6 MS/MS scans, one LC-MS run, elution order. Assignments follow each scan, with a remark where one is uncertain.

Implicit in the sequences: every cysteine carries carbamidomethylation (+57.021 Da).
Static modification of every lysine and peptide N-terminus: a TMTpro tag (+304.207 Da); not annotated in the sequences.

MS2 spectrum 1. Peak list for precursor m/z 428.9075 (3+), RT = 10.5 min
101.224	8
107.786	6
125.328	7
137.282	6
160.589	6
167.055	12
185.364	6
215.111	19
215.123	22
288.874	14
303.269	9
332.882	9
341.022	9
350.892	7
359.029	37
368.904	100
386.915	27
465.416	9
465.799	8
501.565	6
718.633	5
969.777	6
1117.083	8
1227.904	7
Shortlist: unidentified

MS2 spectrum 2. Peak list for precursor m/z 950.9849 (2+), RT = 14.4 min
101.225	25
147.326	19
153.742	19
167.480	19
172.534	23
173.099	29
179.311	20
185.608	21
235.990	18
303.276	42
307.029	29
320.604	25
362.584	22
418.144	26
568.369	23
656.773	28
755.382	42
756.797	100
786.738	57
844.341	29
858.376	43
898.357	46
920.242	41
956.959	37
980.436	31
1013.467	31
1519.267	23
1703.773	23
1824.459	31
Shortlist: not identified

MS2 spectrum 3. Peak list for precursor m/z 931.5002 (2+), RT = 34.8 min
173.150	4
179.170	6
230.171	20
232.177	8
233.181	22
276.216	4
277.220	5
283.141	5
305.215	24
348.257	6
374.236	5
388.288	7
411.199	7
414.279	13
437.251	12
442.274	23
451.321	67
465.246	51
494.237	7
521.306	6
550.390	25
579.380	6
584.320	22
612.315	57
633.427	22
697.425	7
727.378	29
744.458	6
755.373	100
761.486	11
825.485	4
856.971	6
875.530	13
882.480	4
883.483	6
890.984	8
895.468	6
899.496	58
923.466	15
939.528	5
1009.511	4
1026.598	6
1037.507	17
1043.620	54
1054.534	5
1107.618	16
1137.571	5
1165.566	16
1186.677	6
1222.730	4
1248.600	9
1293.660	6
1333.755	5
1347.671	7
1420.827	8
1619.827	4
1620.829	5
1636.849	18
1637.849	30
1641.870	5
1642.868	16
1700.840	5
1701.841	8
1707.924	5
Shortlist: none found

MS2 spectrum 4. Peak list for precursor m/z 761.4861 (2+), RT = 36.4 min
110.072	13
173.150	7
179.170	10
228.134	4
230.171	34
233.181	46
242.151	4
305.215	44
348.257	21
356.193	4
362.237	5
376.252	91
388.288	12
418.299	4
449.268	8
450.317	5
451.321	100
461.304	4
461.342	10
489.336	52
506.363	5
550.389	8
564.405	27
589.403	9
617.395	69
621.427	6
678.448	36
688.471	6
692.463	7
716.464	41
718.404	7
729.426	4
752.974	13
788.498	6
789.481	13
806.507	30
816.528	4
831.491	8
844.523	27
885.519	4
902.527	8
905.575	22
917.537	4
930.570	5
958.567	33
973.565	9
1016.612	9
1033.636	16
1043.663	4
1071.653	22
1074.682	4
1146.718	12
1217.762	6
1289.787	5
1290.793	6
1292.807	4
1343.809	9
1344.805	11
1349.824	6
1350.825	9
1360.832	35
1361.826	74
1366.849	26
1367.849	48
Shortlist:
* ALQVQGGLK	75%
Fragment annotation:
228.134,int. QV
242.151,int. LQ
305.215,intact tag
348.257,a1
356.193,int. QVQ
376.252,b1
451.321,y1
461.342,a2
489.336,b2
564.405,y2
589.403,a3
617.395,b3
621.427,y3
678.448,y4
688.471,a4
716.464,b4
752.974,precursor-NH3++
789.481,y5-NH3
806.507,y5
816.528,a5
844.523,b5
905.575,y6
930.570,a7
958.567,b7
1016.612,y7-NH3
1033.636,y7
1071.653,b8
1146.718,y8

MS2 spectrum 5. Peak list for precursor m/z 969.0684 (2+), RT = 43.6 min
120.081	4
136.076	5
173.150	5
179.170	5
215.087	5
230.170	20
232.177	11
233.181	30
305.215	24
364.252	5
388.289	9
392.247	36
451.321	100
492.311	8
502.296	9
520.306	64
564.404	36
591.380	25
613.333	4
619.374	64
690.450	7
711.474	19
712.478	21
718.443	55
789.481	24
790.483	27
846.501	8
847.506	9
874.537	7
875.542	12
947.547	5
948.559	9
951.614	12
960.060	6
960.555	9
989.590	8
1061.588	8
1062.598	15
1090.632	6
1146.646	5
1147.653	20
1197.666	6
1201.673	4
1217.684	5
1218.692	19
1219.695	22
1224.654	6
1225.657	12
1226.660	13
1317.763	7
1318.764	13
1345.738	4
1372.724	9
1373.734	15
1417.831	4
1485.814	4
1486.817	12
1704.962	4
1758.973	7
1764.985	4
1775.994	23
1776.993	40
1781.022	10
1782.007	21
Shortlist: unassigned
Some peaks fit a peptide that may have been co-isolated: SQVVAGTNYFIK (2+, m/z 968.06): y1 451.321, b2 520.306, y2 564.404, b3 619.374, y3 711.474, b4 718.443, b5 789.481, b6 846.501, y4 874.537, b7 947.547, b8 1061.588, y7 1146.646, y8 1217.684, b9 1224.654

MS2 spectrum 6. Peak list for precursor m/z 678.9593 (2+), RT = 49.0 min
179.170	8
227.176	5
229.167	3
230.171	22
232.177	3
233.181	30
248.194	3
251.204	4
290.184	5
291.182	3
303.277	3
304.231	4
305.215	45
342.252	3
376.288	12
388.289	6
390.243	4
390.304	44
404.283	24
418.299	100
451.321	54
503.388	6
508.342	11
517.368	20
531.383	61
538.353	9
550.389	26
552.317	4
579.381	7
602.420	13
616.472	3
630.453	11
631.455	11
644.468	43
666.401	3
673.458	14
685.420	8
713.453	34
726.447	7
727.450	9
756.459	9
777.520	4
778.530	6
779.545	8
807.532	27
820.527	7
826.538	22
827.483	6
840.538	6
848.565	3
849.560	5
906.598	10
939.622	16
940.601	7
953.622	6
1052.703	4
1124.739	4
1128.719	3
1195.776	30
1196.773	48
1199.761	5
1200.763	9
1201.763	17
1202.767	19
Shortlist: none found

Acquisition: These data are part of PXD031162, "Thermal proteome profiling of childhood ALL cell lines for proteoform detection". The biological source of the sample is Homo sapiens. Recorded for this sample: material: cells; health: childhood B cell precursor acute lymphoblastic leukemia; extract: soluble protein after heat treatment; fraction: 56. Enzymatic digestion was performed using trypsin. Fragmentation: HCD; instrument: Q Exactive HF.